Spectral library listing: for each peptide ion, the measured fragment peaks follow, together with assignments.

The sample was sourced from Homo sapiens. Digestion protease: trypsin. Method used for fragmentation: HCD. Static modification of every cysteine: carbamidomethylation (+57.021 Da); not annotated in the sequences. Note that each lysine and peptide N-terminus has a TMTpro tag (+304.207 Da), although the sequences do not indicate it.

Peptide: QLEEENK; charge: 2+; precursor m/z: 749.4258
• 110.071	4
• 148.636	3
• 149.081	2
• 149.192	2
• 173.150	3
• 175.119	27
• 215.600	2
• 227.748	6
• 230.171	28
• 232.177	7
• 233.180	13
• 245.124	4
• 248.196	3
• 262.152	5
• 272.172	4
• 305.215	31 <cleaved tag>
• 312.912	2
• 322.241	6
• 341.193	8
• 342.177	5
• 359.203	100
• 376.289	4
• 388.289	15
• 390.232	8
• 404.284	21
• 405.279	12 <a1>
• 433.273	48 <b1>
• 451.320	22 <y1>
• 469.253	4
• 470.238	4
• 475.322	14
• 487.264	11
• 518.362	4 <a2>
• 519.366	5
• 525.508	2
• 546.353	14 <b2>
• 565.363	22 <y2>
• 574.394	10
• 600.310	3
• 647.401	3 <a3>
• 675.393	21 <b3>
• 676.201	2
• 686.345	38
• 694.405	16 <y3>
• 740.914	3 <prec-17(2+)>
• 741.411	8
• 776.451	3 <a4>
• 777.452	4
• 792.352	3
• 797.358	2
• 804.440	16 <b4>
• 805.442	17 <y4-18>
• 814.213	2
• 823.447	9 <y4>
• 824.449	13
• 861.507	10
• 862.219	3
• 904.444	2
• 904.538	11
• 906.502	3
• 911.457	4
• 930.529	10
• 933.484	8 <b5>
• 934.487	20 <y5-18>
• 947.548	3
• 951.518	3
• 952.493	8 <y5>
• 953.493	13
• 954.483	2
• 976.538	13
• 996.480	4
• 997.483	4
• 1020.540	5
• 1033.502	2
• 1047.534	4 <b6>
• 1048.529	18
• 1050.517	3
• 1058.581	3
• 1064.547	3
• 1065.566	14 <y6>
• 1066.568	25
• 1176.604	4
• 1177.607	4
• 1194.626	10
• 1195.644	5
• 1266.668	5
• 1267.668	5
• 1269.676	9
• 1308.686	4
• 1311.686	3
• 1319.697	7
• 1320.684	13
• 1323.699	7
• 1324.697	10
• 1326.703	11
• 1336.714	19
• 1337.709	44
• 1338.706	50
• 1341.716	38
• 1343.724	42
Reliability: firm

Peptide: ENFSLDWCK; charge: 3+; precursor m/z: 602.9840
• 110.071	4
• 116.016	2
• 119.049	3
• 120.081	58 <imm(F)>
• 136.075	46
• 143.045	4
• 155.081	3
• 159.091	100 <imm(W)>
• 170.060	9
• 173.128	9 <int(SL-28)>
• 187.086	6
• 194.648	3
• 199.071	2
• 201.123	8 <int(SL)>
• 216.097	3
• 217.082	2
• 217.097	3 <int(FS-18)>
• 229.118	4 <int(LD)>
• 230.172	9
• 232.179	3
• 233.181	6
• 235.107	2 <int(FS)>
• 235.144	3
• 237.123	4
• 274.118	11 <int(DW-28)>
• 274.153	2
• 284.103	3
• 301.186	3
• 302.114	5 <int(DW)>
• 305.216	18 <cleaved tag>
• 306.180	7 <y2(2+)>
• 316.150	4 <int(SLD)>
• 316.673	3
• 329.182	3
• 374.187	9
• 382.192	2
• 382.700	7
• 383.196	3
• 388.289	8
• 390.708	4 <y3-17(2+)>
• 391.705	2
• 404.282	2
• 406.268	3 <a1>
• 418.300	6
• 434.259	22 <b1>
• 450.319	3
• 451.322	83 <y1>
• 462.282	2
• 466.281	2
• 490.276	15
• 508.343	2
• 520.306	5 <a2>
• 533.328	2
• 543.322	2
• 544.325	4
• 548.302	51 <b2>
• 551.354	2
• 552.369	5
• 564.405	7
• 575.365	5
• 580.363	5
• 594.327	3 <y2-17>
• 606.361	5
• 610.349	3
• 611.352	69 <y2>
• 614.385	10
• 646.411	3
• 656.408	2
• 657.409	3
• 665.451	4
• 667.375	16 <a3>
• 679.433	6
• 695.370	30 <b3>
• 709.405	2
• 730.342	2
• 733.446	3
• 737.400	4
• 754.406	7 <a4>
• 764.391	24 <b4-18>
• 764.519	2
• 782.402	31 <b4>
• 797.430	15 <y3>
• 799.360	3
• 816.369	8
• 817.373	8
• 862.486	2
• 863.487	3
• 866.440	7
• 867.494	4 <a5>
• 877.474	3 <b5-18>
• 895.486	5 <b5>
• 901.459	2
• 902.460	3
• 912.454	10 <y4>
• 929.454	3
• 930.458	6
• 993.494	3 <b6-17>
• 1010.512	42 <b6>
• 1093.517	2
• 1094.525	2
Reliability: firm

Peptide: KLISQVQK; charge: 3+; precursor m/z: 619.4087
• 110.071	100
• 120.080	5
• 136.075	9
• 175.119	13
• 227.746	6
• 230.170	66
• 233.181	9
• 305.215	38 <cleaved tag>
• 333.188	6
• 355.264	7
• 357.217	20
• 369.261	17 <b1(2+)>
• 376.252	9
• 388.288	19
• 390.783	9
• 404.781	33
• 421.738	11
• 440.318	9
• 442.273	9
• 445.244	8
• 451.320	82 <y1>
• 454.315	25
• 463.283	19
• 504.838	22
• 508.341	16
• 521.284	9
• 548.374	14
• 551.279	6
• 558.356	6
• 561.369	8 <y2-18>
• 562.353	19 <y2-17>
• 570.839	8
• 575.893	16
• 576.363	34
• 579.378	56 <y2>
• 589.890	40 <b5(2+)>
• 610.836	6
• 623.370	8
• 625.430	8
• 639.424	23 <b6(2+)>
• 651.430	8
• 653.433	7
• 672.348	7
• 678.446	48 <y3>
• 698.331	10
• 703.452	12 <b7(2+)>
• 721.348	6
• 723.501	7
• 724.414	8
• 737.514	18 <b1>
• 750.495	9
• 751.496	13
• 776.504	8
• 792.425	11
• 794.461	6
• 808.552	14
• 812.370	6
• 814.029	11
• 841.537	8
• 847.545	6
• 848.049	10
• 848.546	27
• 850.047	59
• 850.548	87
• 883.407	5
• 889.485	6
• 892.443	7
• 893.529	7 <y5>
• 907.622	17
• 949.597	40
• 963.580	6
• 965.591	6
• 1008.664	6
• 1021.647	11
• 1023.652	14
• 1025.696	15
• 1048.664	12
• 1076.548	8
• 1077.528	11
• 1082.558	5
• 1083.561	7
• 1119.704	21 <y7>
• 1120.710	23 <y7+i>
• 1178.773	10 <b5>
• 1248.772	8
• 1250.781	9
• 1277.843	11 <b6>
• 1395.876	6
• 1397.883	6
• 1469.924	9
• 1471.922	13
• 1524.935	6
• 1531.947	7
• 1535.931	5
• 1537.931	5
• 1539.960	14
• 1541.958	41
• 1543.965	48
• 1545.972	49
• 1547.974	30
Reliability: good

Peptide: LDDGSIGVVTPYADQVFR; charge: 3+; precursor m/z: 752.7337
• 110.071	3
• 110.612	1
• 110.724	1
• 120.081	12 <imm(F)>
• 136.076	7 <imm(Y)>
• 155.082	1
• 157.097	2
• 158.093	1 <y1-17>
• 159.076	1
• 171.113	3
• 173.128	2
• 175.119	8 <y1>
• 199.107	1
• 199.144	1
• 201.123	6
• 215.103	1
• 227.747	1
• 230.171	4
• 232.178	1
• 233.128	6
• 233.180	2
• 235.107	2
• 244.093	1
• 256.166	1 <int(GVV)>
• 261.123	3
• 305.160	2 <y2-17>
• 305.215	5 <cleaved tag>
• 315.130	1 <int(ADQ)>
• 322.187	2 <y2>
• 332.161	2 <int(PYA)>
• 357.214	1 <int(SIGV)>
• 362.237	4
• 382.710	1
• 387.702	2
• 396.708	2
• 404.285	2
• 418.301	4 <b1>
• 421.253	1 <y3>
• 430.247	2
• 444.244	3
• 447.187	3 <int(PYAD)>
• 451.322	7
• 452.285	1
• 463.284	6
• 481.761	3
• 491.279	54
• 498.251	3 <y8(2+)>
• 498.752	4
• 509.307	1
• 532.284	1 <y4-17>
• 533.329	4 <b2>
• 549.314	13 <y4>
• 551.358	3
• 562.353	26
• 575.245	2 <int(PYADQ)>
• 580.366	5
• 589.364	3
• 590.347	100
• 629.396	1
• 648.355	6 <b3>
• 664.340	4 <y5>
• 672.371	5
• 674.315	1 <int(PYADQV)>
• 693.451	2
• 705.373	7 <b4>
• 709.420	4
• 725.416	42
• 735.376	8 <y6>
• 764.411	5 <a5>
• 771.438	3
• 774.395	17 <b5-18>
• 791.398	1
• 792.406	36 <b5>
• 808.477	2
• 856.530	1
• 877.500	2 <a6>
• 886.466	10
• 898.440	8 <y7>
• 905.491	5 <b6>
• 937.515	1
• 944.499	1 <b7-18>
• 962.512	32 <b7>
• 978.470	2 <y8-17>
• 995.493	28 <y8>
• 996.496	31 <y8+i>
• 1033.557	2
• 1034.600	1
• 1052.515	4
• 1053.517	5
• 1061.581	6 <b8>
• 1096.540	8 <y9>
• 1097.543	12
• 1134.606	1
• 1162.569	1
• 1178.598	1
• 1195.608	6 <y10>
• 1196.611	8 <y10+i>
• 1351.698	1 <y12>
• 1352.703	3
Reliability: firm